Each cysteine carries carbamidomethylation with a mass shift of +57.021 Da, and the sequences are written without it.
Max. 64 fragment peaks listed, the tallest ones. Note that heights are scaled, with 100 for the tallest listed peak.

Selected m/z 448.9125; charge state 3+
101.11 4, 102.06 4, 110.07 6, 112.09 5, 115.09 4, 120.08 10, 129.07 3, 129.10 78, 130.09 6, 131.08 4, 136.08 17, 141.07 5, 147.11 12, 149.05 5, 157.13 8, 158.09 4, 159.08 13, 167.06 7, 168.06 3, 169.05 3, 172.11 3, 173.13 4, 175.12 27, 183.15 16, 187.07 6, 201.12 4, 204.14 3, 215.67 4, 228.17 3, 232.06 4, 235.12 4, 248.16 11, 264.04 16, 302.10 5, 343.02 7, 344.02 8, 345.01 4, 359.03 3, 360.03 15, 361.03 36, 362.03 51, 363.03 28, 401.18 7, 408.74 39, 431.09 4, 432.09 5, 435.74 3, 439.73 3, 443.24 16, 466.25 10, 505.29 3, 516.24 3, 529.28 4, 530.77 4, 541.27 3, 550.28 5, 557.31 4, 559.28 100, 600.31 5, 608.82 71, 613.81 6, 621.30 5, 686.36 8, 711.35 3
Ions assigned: y1 (175.12), y7(2+) (408.74), y8(2+) (466.25), y9(2+) (530.77), y10(2+) (559.28), y11(2+) (608.82), b2 (228.17), y1-NH3 (158.09), y6-NH3 (686.36), y10-H2O(2+) (550.28), y11-NH3(2+) (600.31), a1 (101.11), precursor-NH3(3+) (443.24), int. GED (302.10), immonium E (102.06), immonium R-NH3 (112.09)
Best candidate: KVGEDLGSLRDR
Estimated confidence: 0.99
Other contenders: none found
Chemical formula: C55H97N19O20; Theoretical neutral mass: 1343.7157 Da; Mass error: -0.0 ppm; Intensity explained: 40%; Bond coverage: 6 of 11; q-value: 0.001; From protein: N-acetyltransferase domain-containing protein (Esi_0133_0004, D7FJC5); Location: 248-259; Observed mass: 1343.716 Da; Stretches of unproven order: L6-D11

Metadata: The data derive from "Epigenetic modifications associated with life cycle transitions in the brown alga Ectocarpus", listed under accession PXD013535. Sample organism: Ectocarpus siliculosus. Experimental condition: strain: Ec32; material: histones from isolated nuclei; extract: acid-extracted histones, SDS-PAGE gel band, protease digest. Digested with trypsin. Spectra from Q Exactive HF-X, fragmentation method HCD.